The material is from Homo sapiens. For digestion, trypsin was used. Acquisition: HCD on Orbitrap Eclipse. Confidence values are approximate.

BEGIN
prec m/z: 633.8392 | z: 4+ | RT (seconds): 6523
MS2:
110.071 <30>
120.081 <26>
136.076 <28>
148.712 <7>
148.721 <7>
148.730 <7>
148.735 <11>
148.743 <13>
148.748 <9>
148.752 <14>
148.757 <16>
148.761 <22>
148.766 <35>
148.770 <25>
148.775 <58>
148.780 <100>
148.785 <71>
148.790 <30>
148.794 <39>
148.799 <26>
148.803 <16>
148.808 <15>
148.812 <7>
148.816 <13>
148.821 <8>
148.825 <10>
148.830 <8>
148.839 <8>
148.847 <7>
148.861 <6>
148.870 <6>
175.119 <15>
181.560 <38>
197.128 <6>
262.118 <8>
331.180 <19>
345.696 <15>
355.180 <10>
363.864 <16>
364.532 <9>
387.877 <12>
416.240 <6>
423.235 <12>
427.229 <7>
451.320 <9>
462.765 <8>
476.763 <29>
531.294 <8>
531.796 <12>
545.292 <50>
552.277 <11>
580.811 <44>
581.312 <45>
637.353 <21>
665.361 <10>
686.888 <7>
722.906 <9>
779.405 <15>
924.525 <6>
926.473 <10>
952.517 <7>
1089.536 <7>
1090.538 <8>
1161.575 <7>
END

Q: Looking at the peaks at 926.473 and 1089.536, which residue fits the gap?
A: The gap equals 163.063 and corresponds to tyrosine (Y), which has a residue mass of 163.063.

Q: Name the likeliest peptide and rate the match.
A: [+304.2071]-RNDYVHALVAYFNIEFTR [99%]

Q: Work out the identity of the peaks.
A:
mz,ion
110.071,imm H
120.081,imm F
136.076,imm Y
175.119,y1
345.696,b3²⁺
363.864,b6³⁺
423.235,y3
427.229,b4²⁺
476.763,b5²⁺
545.292,b6²⁺
552.277,y4
580.811,b7²⁺
581.312,b7²⁺ M+1
637.353,b8²⁺
665.361,y5
686.888,b9²⁺
779.405,y6
924.525,a5
926.473,y7
952.517,b5
1089.536,y8
1090.538,y8 M+1

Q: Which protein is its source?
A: Protein arginine N-methyltransferase 1 (PRMT1, Q99873), residues 277 to 294.